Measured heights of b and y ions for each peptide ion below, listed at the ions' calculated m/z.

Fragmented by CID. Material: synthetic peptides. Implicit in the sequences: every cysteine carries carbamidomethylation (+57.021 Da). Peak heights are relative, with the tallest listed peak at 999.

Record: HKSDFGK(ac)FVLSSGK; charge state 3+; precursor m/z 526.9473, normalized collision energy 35
204.134	20 [y2]
234.614	20 [b4^2]
246.145	10 [y5^2]
266.161	20 [b2]
291.166	70 [y3]
295.679	20 [y6^2]
308.148	20 [b5^2]
336.659	10 [b6^2]
369.213	110 [y7^2]
378.198	300 [y4]
421.711	769 [b7^2]
454.266	110 [y8^2]
468.220	120 [b4]
482.777	40 [y9^2]
491.282	659 [y5]
495.246	490 [b8^2]
544.780	260 [b9^2]
556.311	100 [y10^2]
590.351	619 [y6]
601.322	160 [b10^2]
615.289	80 [b5]
644.838	60 [b11^2]
657.340	10 [y12^2]
672.310	70 [b6]
688.354	30 [b12^2]
716.865	20 [b13^2]
721.388	60 [y13^2]
737.419	999 [y7]
842.416	160 [b7]
907.525	30 [y8]
964.546	20 [y9]
989.484	30 [b8]

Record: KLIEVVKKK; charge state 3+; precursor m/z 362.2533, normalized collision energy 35
147.113	67 [y1]
292.194	333 [b5^2]
301.223	466 [y5^2]
403.303	133 [y3]
422.287	333 [y7^2]
469.823	599 [b8^2]
478.829	999 [y8^2]
484.313	200 [b4]

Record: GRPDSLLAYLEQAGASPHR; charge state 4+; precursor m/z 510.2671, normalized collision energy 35
213.608	10 [b4^2]
248.635	31 [y4^2]
312.664	42 [y6^2]
313.666	94 [b6^2]
348.183	42 [y7^2]
355.853	125 [y10^3]
370.208	884 [b7^2]
405.727	999 [b8^2]
409.231	31 [y3]
410.207	364 [y11^3]
412.212	62 [y8^2]
426.210	21 [b4]
433.886	427 [y12^3]
471.581	489 [y13^3]
476.733	697 [y9^2]
487.259	406 [b9^2]
496.263	42 [y4]
533.275	479 [y10^2]
543.801	323 [b10^2]
608.322	94 [b11^2]
608.979	21 [y17^3]
614.807	853 [y11^2]
621.983	21 [b18^3]
624.321	21 [y6]
626.326	270 [b6]
650.326	666 [y12^2]
672.351	21 [b12^2]
695.358	10 [y7]
706.868	354 [y13^2]
707.870	156 [b13^2]
736.381	31 [b14^2]
739.410	156 [b7]
771.899	42 [b15^2]
810.447	114 [b8]
973.510	21 [b9]

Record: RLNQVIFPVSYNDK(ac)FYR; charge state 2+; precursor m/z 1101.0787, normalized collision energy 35
338.182	10 [y2]
384.235	20 [b3]
484.787	20 [b8^2]
485.251	30 [y3]
512.294	40 [b4]
611.362	50 [b5]
655.356	919 [y4]
665.825	10 [y10^2]
724.446	110 [b6]
770.383	40 [y5]
795.901	10 [y12^2]
871.515	300 [b7]
884.426	20 [y6]
968.568	10 [b8]
1014.023	20 [b16^2]
1023.028	30 [y16^2]
1047.489	90 [y7]
1067.636	130 [b9]
1134.521	50 [y8]
1154.668	50 [b10]
1233.590	30 [y9]
1317.731	50 [b11]
1330.643	320 [y10]
1431.774	70 [b12]
1477.711	200 [y11]
1546.801	999 [b13]
1590.795	140 [y12]
1689.864	50 [y13]
1716.907	50 [b14]
1817.922	20 [y14]
1863.975	40 [b15]
1931.965	40 [y15]

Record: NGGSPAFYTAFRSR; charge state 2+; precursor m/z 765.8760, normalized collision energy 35
262.151	10 [y2]
316.125	20 [b4]
418.252	10 [y3]
450.738	20 [y7^2]
484.215	10 [b6]
524.272	30 [y8^2]
565.320	20 [y4]
608.317	150 [y10^2]
631.283	100 [b7]
635.304	30 [b12^2]
636.358	40 [y5]
651.833	20 [y11^2]
678.820	30 [b13^2]
680.344	100 [y12^2]
708.855	140 [y13^2]
737.405	999 [y6]
794.347	10 [b8]
895.394	20 [b9]
900.469	60 [y7]
966.432	10 [b10]
1047.537	40 [y8]
1118.574	20 [y9]
1215.627	30 [y10]
1269.601	20 [b12]
1356.633	30 [b13]

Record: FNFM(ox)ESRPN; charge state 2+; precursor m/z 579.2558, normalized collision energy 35
230.114	519 [y2]
237.127	10 [y4^2]
262.119	330 [b2]
301.648	10 [y5^2]
375.166	30 [y6^2]
386.215	200 [y3]
409.187	190 [b3]
448.700	629 [y7^2]
464.703	110 [b7^2]
473.247	350 [y4]
505.722	160 [y8^2]
513.229	60 [b8^2]
556.222	280 [b4]
602.289	330 [y5]
685.265	160 [b5]
749.325	390 [y6]
772.297	80 [b6]
896.393	699 [y7]
928.398	999 [b7]
1010.436	30 [y8]

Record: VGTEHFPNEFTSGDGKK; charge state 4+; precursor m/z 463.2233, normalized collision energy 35
157.097	20 [b2]
166.618	10 [y3^2]
252.642	20 [y5^2]
262.627	10 [b5^2]
296.158	50 [y6^2]
332.229	20 [y3]
336.161	20 [b6^2]
346.682	40 [y7^2]
361.509	10 [y10^3]
393.860	90 [y11^3]
420.217	120 [y8^2]
441.709	30 [b8^2]
442.882	120 [y12^3]
447.256	40 [y4]
488.569	30 [y13^3]
504.278	60 [y5]
506.230	70 [b9^2]
524.246	30 [b5]
531.583	20 [y14^3]
541.759	20 [y10^2]
565.265	480 [y15^3]
568.594	10 [b16^3]
584.273	999 [y16^3]
590.286	200 [y11^2]
591.310	130 [y6]
630.288	10 [b11^2]
663.820	40 [y12^2]
671.315	10 [b6]
692.357	40 [y7]
732.349	20 [y13^2]